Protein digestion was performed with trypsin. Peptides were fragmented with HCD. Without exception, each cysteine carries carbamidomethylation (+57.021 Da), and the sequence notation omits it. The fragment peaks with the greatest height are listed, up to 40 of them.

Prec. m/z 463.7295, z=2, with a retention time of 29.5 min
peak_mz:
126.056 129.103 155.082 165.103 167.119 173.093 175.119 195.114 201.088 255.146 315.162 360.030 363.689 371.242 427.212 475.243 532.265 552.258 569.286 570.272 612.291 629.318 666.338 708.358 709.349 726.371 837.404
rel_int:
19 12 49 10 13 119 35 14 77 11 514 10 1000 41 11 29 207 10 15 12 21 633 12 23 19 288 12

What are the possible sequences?
- AEPPGGGWR: 99%

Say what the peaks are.
363.689 is y7 2+ | 629.318 is y6 | 315.162 is y6 2+ | 726.371 is y7 | 532.265 is y5 | 173.093 is a2 | 201.088 is b2 | 155.082 is internal-PG | 175.119 is y1 | 475.243 is y4 | 612.291 is y6-NH3 | 709.349 is y7-NH3 | 195.114 is internal-PP | 167.119 is internal-PP-CO | 837.404 is y8-H2O | 552.258 is internal-PPGGGW

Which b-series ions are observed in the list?
b2.

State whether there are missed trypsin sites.
Count: 0.